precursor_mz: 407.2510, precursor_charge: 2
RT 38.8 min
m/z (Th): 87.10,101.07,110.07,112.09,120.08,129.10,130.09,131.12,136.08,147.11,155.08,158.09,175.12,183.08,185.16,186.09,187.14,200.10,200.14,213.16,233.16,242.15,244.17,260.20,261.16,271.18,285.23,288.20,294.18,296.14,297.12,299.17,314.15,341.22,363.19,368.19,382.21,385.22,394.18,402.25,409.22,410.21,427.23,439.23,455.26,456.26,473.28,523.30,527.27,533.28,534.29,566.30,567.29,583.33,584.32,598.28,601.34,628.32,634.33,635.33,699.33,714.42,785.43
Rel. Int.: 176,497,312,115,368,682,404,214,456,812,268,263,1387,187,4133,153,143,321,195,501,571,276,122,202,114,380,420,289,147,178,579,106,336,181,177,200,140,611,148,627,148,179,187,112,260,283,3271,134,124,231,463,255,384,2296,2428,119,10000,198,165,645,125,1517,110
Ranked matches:
1. VIQANLR, 0.99
Modified residues: none; Molecular formula: C35H64N12O10; Precursor mass error: +0.7 ppm; Matched intensity: 68%; Bonds covered: 6 of 6; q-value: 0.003; Protein match: Cytochrome b5 domain-containing protein 1 (g.11296, A0A1B6FRZ1); Residues whose order the peaks leave open: none
Identified fragments: Q immonium 101.07; R-17 immonium 112.09; y(1)-17 158.09; y(1) 175.12; a(2) 185.16; int AN 186.09; int QA 200.10; b(2) 213.16; int IQ 242.15; y(2)-17 271.18; y(2) 288.20; int ANL 299.17; int QAN 314.15; b(3) 341.22; y(3)-17 385.22; y(3) 402.25; int IQAN 427.23; y(4)-17 456.26; y(4) 473.28; y(5)-17 584.32; y(5) 601.34; y(6) 714.42

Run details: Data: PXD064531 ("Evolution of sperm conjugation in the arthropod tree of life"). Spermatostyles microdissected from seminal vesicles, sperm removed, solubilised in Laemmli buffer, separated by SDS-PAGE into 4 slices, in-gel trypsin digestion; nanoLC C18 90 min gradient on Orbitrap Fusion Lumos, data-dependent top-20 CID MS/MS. Sample conditions: organism: Cuerna striata; material: spermatostyles (pooled from several males); extract: SDS-PAGE gel slice, in-gel tryptic digest; fraction: gel slice 4. Peptides were produced with trypsin as the protease. Instrument used: Orbitrap Fusion Lumos.